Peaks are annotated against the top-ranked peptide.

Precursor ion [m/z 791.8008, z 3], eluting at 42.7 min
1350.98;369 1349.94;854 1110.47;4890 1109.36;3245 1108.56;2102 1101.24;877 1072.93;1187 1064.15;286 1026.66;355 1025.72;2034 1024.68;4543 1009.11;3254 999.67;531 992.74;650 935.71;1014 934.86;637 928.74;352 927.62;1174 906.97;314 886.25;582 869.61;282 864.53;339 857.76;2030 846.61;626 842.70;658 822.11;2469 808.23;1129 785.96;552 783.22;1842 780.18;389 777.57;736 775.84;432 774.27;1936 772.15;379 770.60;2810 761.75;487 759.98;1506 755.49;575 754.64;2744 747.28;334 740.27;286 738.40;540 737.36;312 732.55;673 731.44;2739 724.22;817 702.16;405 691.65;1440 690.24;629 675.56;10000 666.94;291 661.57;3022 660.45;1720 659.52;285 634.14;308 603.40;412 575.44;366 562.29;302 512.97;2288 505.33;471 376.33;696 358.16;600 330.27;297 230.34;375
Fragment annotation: y1 +K[TMT6plex] (376.33) | y3 +GK[Acetyl] (603.40) | y4 +G (660.45) | y5 +A (731.44) | y7 +PV (927.62) | y8 +P (1024.68) | y8++ (512.97) | y9++ +K[TMT6plex] (691.65) | y12++ +SSQ (842.70) | b1 +[TMT6plex]-Q (358.16) | b2 +F (505.33) | b3 +G (562.29) | b5 +QS (777.57) | b6 +S (864.53) | b8++ +QK[TMT6plex] (675.56) | b9++ +P (724.22) | b11++ +PV (822.11) | b12++ +A (857.76) | b13++ +G (886.25) | a1 (330.27) | y5 M+1 (732.55) | y7 M+1 (928.74) | y8 M+1 (1025.72)
Top hit: [TMT6plex]-QFGQSSQK[TMT6plex]PPVAGGK[Acetyl]K[TMT6plex]
ID confidence: almost certain
Chemical formula: C98[13C]12H180N25[15N]3O29
Monoisotopic mass: 2372.3785 Da
Matched intensity: 46%
Backbone bonds with an ion: 13 of 15
Protein: Phosphorylated adapter RNA export protein (PHAX, Q9H814)
Location: 98-113
Protein's organism: Homo sapiens
Neutral mass: 2372.381 Da
Peptide ends: one end was not made by the enzyme
Order taken from the database: P10-V11, G14-K15

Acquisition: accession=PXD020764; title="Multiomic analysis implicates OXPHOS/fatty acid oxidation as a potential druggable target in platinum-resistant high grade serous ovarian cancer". Species sampled: Homo sapiens. The sample: material: cells; health: high grade serous ovarian cancer; extract: acetyl-lysine peptide enrichment (acetylome); multiplexed conditions: cell line pairs (platinum-sensitive and resistant), carboplatin 8 h, 24 h or vehicle, plus bridge channel. Proteolysis was carried out with trypsin. Mass spectrometer: Orbitrap Fusion. Fragmentation method: CID. Fragment m/z values are accurate only to about 0.5.